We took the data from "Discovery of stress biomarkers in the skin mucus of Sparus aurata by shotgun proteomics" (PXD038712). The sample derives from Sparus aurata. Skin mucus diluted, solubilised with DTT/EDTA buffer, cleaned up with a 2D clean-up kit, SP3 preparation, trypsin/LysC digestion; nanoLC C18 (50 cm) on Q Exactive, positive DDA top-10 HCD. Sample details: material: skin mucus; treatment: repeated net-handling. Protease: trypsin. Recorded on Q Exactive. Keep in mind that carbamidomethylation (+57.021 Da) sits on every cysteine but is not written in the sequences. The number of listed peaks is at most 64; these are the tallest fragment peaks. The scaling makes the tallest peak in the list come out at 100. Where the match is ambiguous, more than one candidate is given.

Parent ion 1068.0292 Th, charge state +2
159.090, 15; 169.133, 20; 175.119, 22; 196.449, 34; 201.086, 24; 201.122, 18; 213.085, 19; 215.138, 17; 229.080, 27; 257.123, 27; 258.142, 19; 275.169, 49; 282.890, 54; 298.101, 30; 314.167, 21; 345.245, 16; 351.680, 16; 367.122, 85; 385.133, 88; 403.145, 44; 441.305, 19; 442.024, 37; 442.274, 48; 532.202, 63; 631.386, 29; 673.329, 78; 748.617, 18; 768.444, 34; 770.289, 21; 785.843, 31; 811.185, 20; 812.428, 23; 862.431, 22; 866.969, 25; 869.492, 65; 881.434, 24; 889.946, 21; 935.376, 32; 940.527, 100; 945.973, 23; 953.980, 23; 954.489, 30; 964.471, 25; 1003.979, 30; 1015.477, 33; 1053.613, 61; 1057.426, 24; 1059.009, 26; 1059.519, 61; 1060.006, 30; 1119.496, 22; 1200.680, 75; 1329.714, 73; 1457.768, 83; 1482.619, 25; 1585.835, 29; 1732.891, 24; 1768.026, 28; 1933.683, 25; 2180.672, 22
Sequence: [Acetyl]-ADSSFQQEFLATHNTLRK
Assignment confidence: confident
Mods: acetylation on the N-terminus | Molecular formula: C93H143N27O31 | Intensity explained: 50% | Backbone bonds with an ion: 11 of 17 | Protein's organism: Sparus aurata | Order not shown by the fragments: A1-D2, N14-K18
Fragment ions: 631.39: y5 | 768.44: y6 | 869.49: y7 | 940.53: y8 | 1053.61: y9 | 1200.68: y10 | 1329.71: y11 | 1457.77: y12 | 1585.84: y13 | 1732.89: y14 | 953.98: y16^2 | 229.08: b2 | 403.15: b4 | 935.38: b8 | 298.10: b3-H2O | 385.13: b4-H2O | 532.20: b5-H2O | 201.09: a2 | 1059.01: parent-H2O^2 | 1059.52: parent-NH3^2 | 215.14: int TL | 257.12: int QQ | 954.49: y16^2 M+1